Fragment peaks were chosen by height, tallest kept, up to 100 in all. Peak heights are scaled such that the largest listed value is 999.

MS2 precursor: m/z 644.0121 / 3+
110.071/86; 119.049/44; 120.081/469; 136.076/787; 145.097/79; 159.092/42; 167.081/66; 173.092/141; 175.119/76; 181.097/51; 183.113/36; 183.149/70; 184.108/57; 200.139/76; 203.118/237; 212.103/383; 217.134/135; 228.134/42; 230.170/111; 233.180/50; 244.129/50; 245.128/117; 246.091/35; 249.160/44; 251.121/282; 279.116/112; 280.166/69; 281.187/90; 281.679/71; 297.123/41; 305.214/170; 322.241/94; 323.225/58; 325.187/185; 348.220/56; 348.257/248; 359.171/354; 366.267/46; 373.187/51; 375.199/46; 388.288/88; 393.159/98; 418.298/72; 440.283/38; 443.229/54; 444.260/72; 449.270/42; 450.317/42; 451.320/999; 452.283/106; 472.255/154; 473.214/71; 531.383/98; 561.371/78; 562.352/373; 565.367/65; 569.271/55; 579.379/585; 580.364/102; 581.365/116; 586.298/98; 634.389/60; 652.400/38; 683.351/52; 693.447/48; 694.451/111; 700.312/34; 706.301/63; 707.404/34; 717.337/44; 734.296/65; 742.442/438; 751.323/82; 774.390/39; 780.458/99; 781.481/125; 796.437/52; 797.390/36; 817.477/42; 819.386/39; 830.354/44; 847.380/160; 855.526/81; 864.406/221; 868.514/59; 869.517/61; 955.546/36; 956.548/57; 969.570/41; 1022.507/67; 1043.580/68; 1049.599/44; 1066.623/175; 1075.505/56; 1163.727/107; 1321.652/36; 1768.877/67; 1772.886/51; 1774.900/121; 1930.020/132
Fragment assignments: imm F at 120.081; imm Y at 136.076; internal NP-CO at 184.108; internal NL-CO at 200.139; internal NP at 212.103; internal PF-CO at 217.134; internal NL at 228.134; internal PF at 245.128; internal MN at 246.091; a2 at 251.121; b2 at 279.116; y2-NH3(2+) at 281.679; cleaved tag at 305.214; internal NLP at 325.187; internal NPF at 359.171; b3 at 393.159; y1 at 451.320; internal PFNL at 472.255; internal NPFN at 473.214; y2-H2O at 561.371; y2-NH3 at 562.352; y2 at 579.379; internal PFNLPN at 683.351; b6-NH3 at 734.296; y3 at 742.442; b6 at 751.323; b7-NH3 at 847.380; y4 at 855.526; b7 at 864.406; y5 at 969.570; y6-NH3 at 1049.599; y6 at 1066.623; b9 at 1075.505; parent at 1930.020
Best candidate: FMNPFNLPNLYQK[TMTpro]
Probability correct: 0.99
Chemical formula: C85[13C]7H137N19[15N]2O22S
Calculated monoisotopic mass: 1929.0143 Da
Precursor mass error: +0.1 ppm
Intensity explained: 61%
Protein: Stress-induced-phosphoprotein 1 (Stip1, O35814)
Taxon: Rattus norvegicus
Residues whose order the peaks leave open: F1-M2, P4-N6

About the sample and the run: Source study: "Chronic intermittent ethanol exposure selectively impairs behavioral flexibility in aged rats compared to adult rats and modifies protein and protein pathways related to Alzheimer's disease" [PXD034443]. The sample was prepared from Rattus norvegicus. Sample conditions: material: hippocampus; time: aged (70 weeks old at start); tmt mix: ethanol gavage and water gavage rats; fraction: 22. Cleaved with trypsin. The spectra were recorded on Q Exactive HF.